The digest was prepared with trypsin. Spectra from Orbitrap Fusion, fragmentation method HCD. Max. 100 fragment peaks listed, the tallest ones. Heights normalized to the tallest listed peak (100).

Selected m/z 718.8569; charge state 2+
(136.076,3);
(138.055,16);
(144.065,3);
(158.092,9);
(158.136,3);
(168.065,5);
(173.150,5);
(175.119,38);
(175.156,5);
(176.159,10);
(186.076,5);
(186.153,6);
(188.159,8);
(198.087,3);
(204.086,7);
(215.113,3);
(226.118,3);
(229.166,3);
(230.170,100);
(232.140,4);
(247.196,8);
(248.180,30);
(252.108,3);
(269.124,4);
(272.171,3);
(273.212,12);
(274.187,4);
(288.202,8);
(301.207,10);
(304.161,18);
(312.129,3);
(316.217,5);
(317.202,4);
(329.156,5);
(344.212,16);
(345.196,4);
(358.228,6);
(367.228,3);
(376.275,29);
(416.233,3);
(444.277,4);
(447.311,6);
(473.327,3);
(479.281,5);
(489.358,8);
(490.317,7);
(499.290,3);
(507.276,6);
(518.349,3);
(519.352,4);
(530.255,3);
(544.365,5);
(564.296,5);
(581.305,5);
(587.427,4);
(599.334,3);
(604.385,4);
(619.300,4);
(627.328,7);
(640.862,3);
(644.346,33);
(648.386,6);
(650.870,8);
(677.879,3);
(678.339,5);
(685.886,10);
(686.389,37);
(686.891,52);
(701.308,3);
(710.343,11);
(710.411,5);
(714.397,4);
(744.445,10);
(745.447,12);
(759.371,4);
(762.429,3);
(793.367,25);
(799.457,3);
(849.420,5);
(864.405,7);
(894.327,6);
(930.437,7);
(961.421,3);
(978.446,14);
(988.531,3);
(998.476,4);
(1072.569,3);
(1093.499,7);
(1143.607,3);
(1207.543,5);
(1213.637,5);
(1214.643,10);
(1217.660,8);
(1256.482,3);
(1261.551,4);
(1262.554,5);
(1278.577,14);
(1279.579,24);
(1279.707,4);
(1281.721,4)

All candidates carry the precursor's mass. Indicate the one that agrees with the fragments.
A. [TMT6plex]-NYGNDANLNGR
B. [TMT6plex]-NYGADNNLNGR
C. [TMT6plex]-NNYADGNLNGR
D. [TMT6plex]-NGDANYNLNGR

Choice A ([TMT6plex]-NYGNDANLNGR).

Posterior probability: 99%
Matched peaks: whole tag 230.170, y_1 175.119, y_6 644.346, b_5 793.367, b_1 344.212, b_7 978.446, precursor-NH3++ 710.343, y_1-NH3 158.092, b_6 864.405, y_9 930.437, y_10 1093.499, b_2 507.276, a_2 479.281, a_1 316.217, b_3 564.296, y_3-NH3 329.156, b_4 678.339, y_2 232.140, y_7 759.371, immonium Y 136.076, b_7-NH3 961.421, y_2-NH3 215.113